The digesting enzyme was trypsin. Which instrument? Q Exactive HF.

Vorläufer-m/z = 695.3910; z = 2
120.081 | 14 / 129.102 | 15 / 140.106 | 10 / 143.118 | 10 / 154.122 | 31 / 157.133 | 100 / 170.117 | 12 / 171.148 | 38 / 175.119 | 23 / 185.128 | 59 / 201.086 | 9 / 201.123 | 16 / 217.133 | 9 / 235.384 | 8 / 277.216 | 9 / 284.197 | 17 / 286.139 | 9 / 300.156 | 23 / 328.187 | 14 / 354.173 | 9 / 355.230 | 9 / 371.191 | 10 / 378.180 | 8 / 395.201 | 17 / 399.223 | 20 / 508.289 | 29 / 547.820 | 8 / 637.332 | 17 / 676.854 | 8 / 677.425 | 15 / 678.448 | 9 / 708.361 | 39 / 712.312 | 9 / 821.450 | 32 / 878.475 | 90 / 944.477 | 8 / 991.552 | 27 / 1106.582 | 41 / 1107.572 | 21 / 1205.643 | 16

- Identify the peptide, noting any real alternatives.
  ALVDLGLAELGYR (0.99)

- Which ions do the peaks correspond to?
  157.133 a2
175.119 y1
185.128 b2
201.086 AE internal
284.197 b3
286.139 DLG internal
300.156 ELG internal
328.187 LVD internal
371.191 GLAE internal
378.180 y3-NH3
395.201 y3
399.223 b4
508.289 y4
637.332 y5
708.361 y6
821.450 y7
878.475 y8
991.552 y9
1106.582 y10
1205.643 y11